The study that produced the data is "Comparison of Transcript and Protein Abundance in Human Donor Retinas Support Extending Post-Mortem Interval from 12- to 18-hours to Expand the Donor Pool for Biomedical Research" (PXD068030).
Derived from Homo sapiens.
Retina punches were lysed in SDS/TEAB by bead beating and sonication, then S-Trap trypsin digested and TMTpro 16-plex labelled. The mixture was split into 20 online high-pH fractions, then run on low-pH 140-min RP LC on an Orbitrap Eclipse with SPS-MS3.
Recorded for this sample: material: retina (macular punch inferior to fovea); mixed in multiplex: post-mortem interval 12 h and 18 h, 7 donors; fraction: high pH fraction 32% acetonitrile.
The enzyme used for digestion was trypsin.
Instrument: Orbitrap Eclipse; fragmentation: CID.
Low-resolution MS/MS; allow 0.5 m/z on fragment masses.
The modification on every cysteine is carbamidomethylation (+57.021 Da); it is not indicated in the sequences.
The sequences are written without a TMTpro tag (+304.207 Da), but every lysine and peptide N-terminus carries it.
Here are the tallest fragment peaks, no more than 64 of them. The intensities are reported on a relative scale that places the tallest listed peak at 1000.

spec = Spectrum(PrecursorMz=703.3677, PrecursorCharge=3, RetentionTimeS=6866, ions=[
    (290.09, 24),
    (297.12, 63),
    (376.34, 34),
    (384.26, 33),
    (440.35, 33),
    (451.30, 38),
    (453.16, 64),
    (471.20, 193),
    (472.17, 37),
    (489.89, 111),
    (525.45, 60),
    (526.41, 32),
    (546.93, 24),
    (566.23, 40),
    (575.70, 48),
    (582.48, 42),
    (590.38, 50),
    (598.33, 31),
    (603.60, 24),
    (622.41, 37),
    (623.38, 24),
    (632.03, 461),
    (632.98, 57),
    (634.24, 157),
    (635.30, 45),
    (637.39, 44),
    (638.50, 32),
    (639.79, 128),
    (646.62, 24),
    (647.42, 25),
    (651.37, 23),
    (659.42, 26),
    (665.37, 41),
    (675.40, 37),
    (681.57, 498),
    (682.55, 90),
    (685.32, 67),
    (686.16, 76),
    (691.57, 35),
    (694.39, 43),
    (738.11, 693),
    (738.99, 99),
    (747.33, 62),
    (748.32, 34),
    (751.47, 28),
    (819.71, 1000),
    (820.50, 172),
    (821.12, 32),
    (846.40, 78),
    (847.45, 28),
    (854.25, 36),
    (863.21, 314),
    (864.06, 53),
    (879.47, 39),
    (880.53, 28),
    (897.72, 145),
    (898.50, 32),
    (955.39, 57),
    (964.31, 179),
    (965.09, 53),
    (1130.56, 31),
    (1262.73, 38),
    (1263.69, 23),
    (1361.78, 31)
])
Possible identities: {"AFVEQVANVVLYSSDY": "90%"}
Modified residues: only the fixed ones
Monoisotopic mass: 2107.0798 Da
Bond coverage: 13 of 15
From protein: S-arrestin (SAG, P10523)
Location: 243-258
Organism: Homo sapiens
Neutral mass: 2107.081 Da
Annotation: 297.12 -> y2; 376.34 -> b1; 384.26 -> y3; 453.16 -> y4-H2O; 471.20 -> y4; 472.17 -> y4 isotope; 489.89 -> b6++; 582.48 -> b8++; 622.41 -> b3; 632.03 -> b9++; 634.24 -> y5; 635.30 -> y5 isotope; 681.57 -> b10++; 738.11 -> b11++; 747.33 -> y6; 748.32 -> y6 isotope; 751.47 -> b4; 819.71 -> b12++; 846.40 -> y7; 847.45 -> y7 isotope; 863.21 -> b13++; 879.47 -> b5; 880.53 -> b5 isotope; 897.72 -> b14-H2O++; 964.31 -> b15++; 1130.56 -> y10; 1262.73 -> b9; 1263.69 -> b9 isotope; 1361.78 -> b10